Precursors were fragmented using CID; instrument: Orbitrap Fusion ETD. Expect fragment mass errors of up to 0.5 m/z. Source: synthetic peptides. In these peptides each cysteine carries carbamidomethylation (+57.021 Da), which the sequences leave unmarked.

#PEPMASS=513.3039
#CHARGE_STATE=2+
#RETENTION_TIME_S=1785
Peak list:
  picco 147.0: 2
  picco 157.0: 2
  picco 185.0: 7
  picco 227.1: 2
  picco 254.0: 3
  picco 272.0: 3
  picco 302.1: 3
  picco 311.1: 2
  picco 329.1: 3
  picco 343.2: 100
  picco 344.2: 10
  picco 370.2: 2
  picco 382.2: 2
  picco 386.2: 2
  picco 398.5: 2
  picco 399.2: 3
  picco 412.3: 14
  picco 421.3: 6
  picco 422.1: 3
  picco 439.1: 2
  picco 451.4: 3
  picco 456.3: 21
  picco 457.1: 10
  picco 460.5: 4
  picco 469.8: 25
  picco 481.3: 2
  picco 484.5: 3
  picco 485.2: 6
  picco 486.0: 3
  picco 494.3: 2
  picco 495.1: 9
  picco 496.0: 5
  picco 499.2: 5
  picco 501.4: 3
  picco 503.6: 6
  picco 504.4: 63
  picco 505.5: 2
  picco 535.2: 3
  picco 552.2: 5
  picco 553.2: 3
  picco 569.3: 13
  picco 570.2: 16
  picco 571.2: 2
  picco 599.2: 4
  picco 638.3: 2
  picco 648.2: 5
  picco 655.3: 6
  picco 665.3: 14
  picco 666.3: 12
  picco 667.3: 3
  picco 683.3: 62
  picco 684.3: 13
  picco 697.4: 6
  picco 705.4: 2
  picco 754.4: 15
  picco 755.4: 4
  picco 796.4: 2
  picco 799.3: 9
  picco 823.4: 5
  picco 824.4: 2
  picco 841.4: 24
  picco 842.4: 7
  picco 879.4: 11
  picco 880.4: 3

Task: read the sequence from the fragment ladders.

Precursor: m/z 513.3039; charge: 2+; neutral mass: 1024.593 Da.

y series, C-terminal end first, starting from the mass of water plus a proton (19.018):
y1 147.0: +128.0 = K/Q
y3 343.2: +196.2 = tentatively P + V, order unknown
y4 456.3: +113.1 = L/I
y5 569.3: +113.0 = L/I
y6 697.4: +128.1 = K/Q
y7 754.4: +57.0 = G
y8 841.4: +87.0 = S
From: last y ion; to: whole peptide (MH+); difference: 184.2 = tentatively A + L/I, or P + S, order unknown

b series (read from the N-terminus; start 1.007, a proton):
b2 185.0: +184.0 = tentatively A + L/I, or P + S, order unknown
b3 272.0: +87.0 = S
b4 329.1: +57.1 = G
b6 570.2: +241.1 = tentatively K/Q + L/I, order unknown
b7 683.3: +113.1 = L/I
b9 879.4: +196.1 = tentatively P + V, order unknown
Subtracting water and the last b ion from MH+: 128.2 = K/Q

Sequence with mass gaps: [184.0 Da]SG(K/Q)LL[196.1 Da](K/Q). I and L are not distinguished.

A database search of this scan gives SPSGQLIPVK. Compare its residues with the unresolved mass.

SP accounts for the 184.0 gap (calc. 184.085).
PV accounts for the 196.1 gap (calc. 196.121).
Whole peptide: calculated 1024.592 Da, measured 1024.593.

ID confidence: 99%
Peak annotations: y1 147.0, a2 157.0, b2 185.0, b3-H2O 254.0, b3 272.0, b4-H2O 311.1, b4 329.1, y3 343.2, y8-H2O^2 412.3, b5-H2O 439.1, y4 456.3, y9^2 469.8, precursor-H2O^2 504.4, y5 569.3, b6 570.2, b6 isotope 571.2, a7 655.3, b7-H2O 665.3, b7 683.3, b7 isotope 684.3, y6 697.4, y7 754.4, y7 isotope 755.4, y8-H2O 823.4, y8 841.4, y8 isotope 842.4, b9 879.4, b9 isotope 880.4